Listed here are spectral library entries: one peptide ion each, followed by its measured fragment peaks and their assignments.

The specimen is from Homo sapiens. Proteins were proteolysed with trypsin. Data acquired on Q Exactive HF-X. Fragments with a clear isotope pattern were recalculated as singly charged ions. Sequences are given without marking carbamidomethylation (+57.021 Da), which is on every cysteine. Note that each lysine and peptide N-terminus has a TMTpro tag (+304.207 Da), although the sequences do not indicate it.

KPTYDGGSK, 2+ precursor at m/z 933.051
230.170   22,
232.177   4,
233.180   9,
288.203   4,
305.214   22 = cleaved tag,
388.288   17,
451.320   12 = y1,
538.353   6 = y2,
576.380   7,
580.391   5,
582.398   6,
595.374   4 = y3,
652.396   41 = y4,
672.405   6,
709.522   22 = a1,
736.515   4,
737.518   100 = b1,
767.423   10 = y5,
916.485   3,
930.486   7 = y6,
935.619   4 = b3,
967.449   9,
971.461   6,
973.466   8,
1031.533   3 = y7,
1052.573   6,
1058.589   6,
1098.682   4 = b4,
1110.577   7 = y8-18,
1128.587   80 = y8,
1213.709   30 = b5,
1560.890   8,
1632.926   4,
1635.931   7,
1685.947   6,
1690.956   6,
1703.961   46,
1707.972   71,
1847.087   4,
1865.099   71 = p
Estimated confidence: 99%

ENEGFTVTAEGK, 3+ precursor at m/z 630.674
110.072   15,
120.081   76 = Imm-F,
145.097   15 = internal TA-28,
173.092   17 = internal TA,
173.129   18 = internal TV-28,
175.119   8,
183.113   8 = internal TV-18,
201.087   5 = internal AE,
201.123   10 = internal TV,
230.170   14,
231.113   10,
233.180   6,
284.161   17,
288.134   15,
305.214   16 = cleaved tag,
323.225   17,
418.299   10,
434.257   17 = b1,
451.320   24 = y1,
491.744   8,
508.342   76 = y2,
532.343   9,
548.301   21 = b2,
619.374   14 = y3-18,
637.385   42 = y3,
649.349   6 = a3,
677.344   48 = b3,
680.363   6,
708.422   25 = y4,
716.355   6 = b4-18,
734.365   100 = b4,
809.470   24 = y5,
853.438   20 = a5,
881.434   53 = b5,
964.470   30 = b6-18,
982.482   10 = b6,
983.484   29,
1035.545   9,
1104.664   5,
1146.576   5
Estimated confidence: 99%

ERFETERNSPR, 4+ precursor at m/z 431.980
110.072   83,
112.087   33 = Imm-R-17,
115.087   20,
116.071   17,
120.081   46 = Imm-F,
136.076   15,
140.082   13,
158.093   25 = y1-17,
175.119   68 = y1,
209.496   39,
209.505   16,
246.157   14,
255.146   20 = y2-17,
272.172   25 = y2,
300.444   19,
305.215   21 = cleaved tag,
323.226   44,
359.204   19 = y3,
376.252   22,
420.243   19,
455.706   12,
456.221   20 = y4-17,
473.248   38 = y4,
476.254   18,
485.585   12,
532.260   20,
629.348   32 = y5,
638.317   16,
741.366   15 = y6-17,
859.439   50 = y7,
1113.588   22,
1135.551   47 = y9,
1232.616   16,
1404.673   16,
1547.744   28,
1550.755   43,
1564.769   78,
1567.778   62,
1570.782   47,
1725.908   100
Estimated confidence: 99%

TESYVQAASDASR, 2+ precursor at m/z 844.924
158.092   4 = y1-17,
175.119   15 = y1,
230.170   8,
233.180   3,
305.214   5 = cleaved tag,
322.187   7,
333.188   28 = y3,
362.236   5,
406.262   4 = b1,
451.320   3,
475.320   4,
535.305   4 = b2,
606.284   3 = y6,
622.337   4 = b3,
677.321   3 = y7,
785.401   10 = b4,
805.381   3 = y8,
833.470   3,
857.364   3,
884.470   3 = b5,
885.472   4,
1013.530   4,
1068.514   3,
1083.566   3 = b7,
1155.543   8,
1215.512   4,
1255.578   4,
1284.589   4,
1385.632   5,
1457.666   6,
1460.675   5,
1484.677   6,
1497.683   3,
1511.682   15,
1515.696   28,
1528.700   100,
1532.713   100,
1558.702   15,
1671.831   6,
1689.839   77
Estimated confidence: 99%